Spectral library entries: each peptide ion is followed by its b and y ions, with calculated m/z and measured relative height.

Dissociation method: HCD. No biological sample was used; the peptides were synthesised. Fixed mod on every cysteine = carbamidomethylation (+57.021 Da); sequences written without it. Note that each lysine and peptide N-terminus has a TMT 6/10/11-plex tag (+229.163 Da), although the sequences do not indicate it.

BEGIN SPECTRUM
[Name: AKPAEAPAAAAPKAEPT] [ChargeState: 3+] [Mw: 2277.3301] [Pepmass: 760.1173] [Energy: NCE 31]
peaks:
    120.0655: 20 y1
    217.1183: 330 y2
    301.2073: 40 b1
    329.7362: 130 b2++
    413.7812: 110 b4++
    436.2580: 60 y6++
    471.7765: 30 y7++
    478.3025: 789 b5++
    513.8210: 999 b6++
    562.3474: 220 b7++
    597.8660: 689 b8++
    626.8586: 40 y11++
    633.3845: 809 b9++
    658.4652: 150 b2
    668.9031: 699 b10++
    704.4216: 390 b11++
    774.4559: 30 y5
    826.5551: 30 b4
    871.5087: 629 y6
    931.5770: 20 b13++
    942.5458: 160 y7
    955.5977: 160 b5
    967.0955: 20 b14++
    1013.5829: 130 y8
    1026.6348: 220 b6
    1031.6168: 80 b15++
    1084.6200: 80 y9
    1155.6571: 30 y10
    1194.7247: 20 b8
    1252.7098: 110 y11
    1265.7618: 20 b9
    1323.7469: 20 y12
    1336.7990: 30 b10
    1407.8361: 40 b11
END SPECTRUM

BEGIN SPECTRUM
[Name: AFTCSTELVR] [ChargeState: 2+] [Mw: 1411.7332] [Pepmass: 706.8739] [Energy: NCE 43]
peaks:
    175.1190: 999 y1
    274.1874: 120 y2
    301.2073: 500 b1
    387.2714: 280 y3
    448.2757: 330 b2
    516.3140: 60 y4
    549.3234: 240 b3
    617.3617: 50 y5
    704.3937: 60 y6
    709.3541: 160 b4
    796.3861: 140 b5
    864.4244: 60 y7
    897.4338: 120 b6
    965.4720: 60 y8
    1026.4763: 150 b7
    1112.5405: 60 y9
    1139.5604: 30 b8
END SPECTRUM

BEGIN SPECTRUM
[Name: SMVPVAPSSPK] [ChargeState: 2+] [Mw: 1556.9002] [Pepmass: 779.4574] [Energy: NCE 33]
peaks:
    317.2022: 180 b1
    372.7263: 10 y5++
    376.2757: 50 y1
    408.2448: 20 y6++
    448.2427: 659 b2
    473.3285: 470 y2
    506.3055: 20 y8++
    547.3112: 999 b3
    555.8397: 10 y9++
    560.3605: 110 y3
    644.3639: 30 b4
    647.3926: 40 y4
    743.4323: 160 b5
    744.4453: 619 y5
    814.4694: 200 b6
    815.4824: 290 y6
    914.5508: 30 y7
    998.5542: 10 b8
    1011.6036: 450 y8
    1085.5863: 30 b9
    1110.6720: 30 y9
END SPECTRUM

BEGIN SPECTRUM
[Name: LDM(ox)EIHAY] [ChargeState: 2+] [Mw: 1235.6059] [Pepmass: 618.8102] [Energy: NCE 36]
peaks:
    182.0812: 70 y1
    253.1183: 50 y2
    343.2543: 50 b1
    390.1772: 250 y3
    458.2812: 270 b2
    492.7547: 240 b6++
    503.2613: 20 y4
    528.2733: 40 b7++
    605.3166: 150 b3
    734.3592: 999 b4
    847.4433: 769 b5
    984.5022: 20 b6
END SPECTRUM

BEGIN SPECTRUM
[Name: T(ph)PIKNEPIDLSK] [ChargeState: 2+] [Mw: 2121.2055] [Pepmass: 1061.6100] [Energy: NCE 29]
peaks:
    376.2757: 70 y1
    411.1842: 310 b1
    463.3078: 60 y2
    576.3918: 280 y3
    621.3210: 30 b3
    691.4188: 40 y4
    751.4531: 40 y9++
    773.9177: 30 b9++
    856.5215: 999 y11++
    901.5556: 140 y6
    978.5789: 30 b4
    1030.5981: 40 y7
    1144.6411: 70 y8
    1221.6644: 40 b6
    1501.8990: 30 y9
    1546.8282: 50 b9
    1712.0359: 180 y11
END SPECTRUM

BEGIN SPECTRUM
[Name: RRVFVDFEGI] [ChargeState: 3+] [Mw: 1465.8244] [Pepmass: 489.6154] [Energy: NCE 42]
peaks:
    132.1019: 220 y1
    189.1234: 140 y2
    271.6898: 30 b2++
    321.2241: 20 b3++
    394.7583: 50 b4++
    444.2925: 130 b5++
    501.8059: 999 b6++
    575.3401: 70 b7++
    639.8615: 30 b8++
    668.3722: 30 b9++
END SPECTRUM

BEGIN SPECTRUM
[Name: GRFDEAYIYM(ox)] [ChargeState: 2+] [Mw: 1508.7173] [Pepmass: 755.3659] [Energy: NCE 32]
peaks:
    166.0532: 260 y1
    329.1166: 380 y2
    417.7190: 110 b5++
    442.2006: 20 y3
    443.2928: 10 b2
    453.2375: 180 b6++
    534.7692: 999 b7++
    590.3612: 10 b3
    591.3113: 779 b8++
    605.2640: 10 y4
    672.8429: 420 b9++
    705.3881: 190 b4
    834.4307: 90 b5
    905.4678: 170 b6
    1068.5311: 689 b7
    1181.6152: 410 b8
    1344.6786: 80 b9
END SPECTRUM

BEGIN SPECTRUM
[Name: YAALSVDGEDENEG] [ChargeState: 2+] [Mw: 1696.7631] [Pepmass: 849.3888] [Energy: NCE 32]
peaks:
    205.0819: 80 y2
    319.1248: 130 y3
    393.2336: 270 b1
    464.2707: 330 b2
    535.3077: 659 b3
    648.3918: 999 b4
    735.4238: 949 b5
    834.4922: 440 b6
    949.5192: 769 b7
    1006.5406: 190 b8
    1135.5833: 340 b9
    1250.6102: 320 b10
    1379.6528: 170 b11
END SPECTRUM